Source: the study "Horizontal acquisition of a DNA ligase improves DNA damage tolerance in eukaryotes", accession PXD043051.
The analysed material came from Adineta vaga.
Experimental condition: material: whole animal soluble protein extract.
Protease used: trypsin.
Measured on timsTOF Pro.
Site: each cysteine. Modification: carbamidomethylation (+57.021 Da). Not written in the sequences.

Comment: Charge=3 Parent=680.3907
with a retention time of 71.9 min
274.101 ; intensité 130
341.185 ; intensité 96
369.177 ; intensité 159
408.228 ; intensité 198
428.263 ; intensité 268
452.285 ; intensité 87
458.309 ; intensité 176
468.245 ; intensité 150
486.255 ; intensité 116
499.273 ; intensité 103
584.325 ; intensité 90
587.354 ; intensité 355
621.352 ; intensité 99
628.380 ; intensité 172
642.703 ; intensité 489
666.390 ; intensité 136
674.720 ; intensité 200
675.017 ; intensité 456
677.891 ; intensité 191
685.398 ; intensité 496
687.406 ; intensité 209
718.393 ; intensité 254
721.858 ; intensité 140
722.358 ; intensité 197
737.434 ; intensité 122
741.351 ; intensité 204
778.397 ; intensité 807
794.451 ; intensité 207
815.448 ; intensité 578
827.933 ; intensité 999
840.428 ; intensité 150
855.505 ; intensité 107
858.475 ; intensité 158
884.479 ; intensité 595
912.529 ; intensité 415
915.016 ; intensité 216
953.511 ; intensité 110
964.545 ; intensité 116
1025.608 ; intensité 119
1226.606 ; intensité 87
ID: LPLQDVYKINGIGTVPVGR
Estimated confidence: very strong
Could also be: -
Formula: C93H155N25O26
Theoretical neutral mass: 2038.1575 Da
Matched intensity: 31%
Residues whose order the peaks leave open: D5-V6, Y7-N10, T14-V15, P16-R19
Identified fragments: [(428.263, "y4"), (628.380, "y6"), (685.398, "y7"), (855.505, "y9"), (687.406, "y13(2+)"), (794.451, "y15(2+)"), (858.475, "y16(2+)"), (915.016, "y17(2+)"), (642.703, "y18(3+)"), (452.285, "b4"), (666.390, "b6"), (621.352, "b11(2+)"), (677.891, "b12(2+)"), (584.325, "b10-NH3(2+)"), (674.720, "prec-NH3(3+)")]